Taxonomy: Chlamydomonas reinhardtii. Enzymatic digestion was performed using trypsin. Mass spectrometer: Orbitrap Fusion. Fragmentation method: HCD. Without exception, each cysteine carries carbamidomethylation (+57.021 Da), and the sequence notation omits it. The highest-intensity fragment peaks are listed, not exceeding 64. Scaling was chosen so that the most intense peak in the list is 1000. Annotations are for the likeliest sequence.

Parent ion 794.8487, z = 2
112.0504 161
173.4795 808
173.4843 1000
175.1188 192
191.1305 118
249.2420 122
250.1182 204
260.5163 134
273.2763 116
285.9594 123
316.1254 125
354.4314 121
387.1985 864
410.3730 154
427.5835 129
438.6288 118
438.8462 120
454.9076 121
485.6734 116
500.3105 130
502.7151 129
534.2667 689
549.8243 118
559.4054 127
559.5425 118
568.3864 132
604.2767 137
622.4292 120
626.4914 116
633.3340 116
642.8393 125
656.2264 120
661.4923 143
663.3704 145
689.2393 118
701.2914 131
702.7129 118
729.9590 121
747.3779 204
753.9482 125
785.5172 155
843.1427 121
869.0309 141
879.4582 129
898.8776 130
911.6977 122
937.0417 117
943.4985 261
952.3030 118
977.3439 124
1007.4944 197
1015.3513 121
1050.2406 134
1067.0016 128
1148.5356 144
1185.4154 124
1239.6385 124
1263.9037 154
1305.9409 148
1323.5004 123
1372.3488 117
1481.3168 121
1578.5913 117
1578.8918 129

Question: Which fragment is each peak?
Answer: 175.1188 y1 | 387.1985 y3 | 534.2667 y4 | 633.3340 y5 | 747.3779 y6 | 943.4985 y8-CH4SO | 1007.4944 y8

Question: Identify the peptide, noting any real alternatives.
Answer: GSNYCLM[Oxidation]NVFPDR
Confidence in the match: high, 99%
Runners-up: none in contention

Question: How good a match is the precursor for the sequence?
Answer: +1.2 ppm, based on a calculated m/z of 794.8478.

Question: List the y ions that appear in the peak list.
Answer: y1, y3, y4, y5, y6 and y8.

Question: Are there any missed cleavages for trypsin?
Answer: Zero.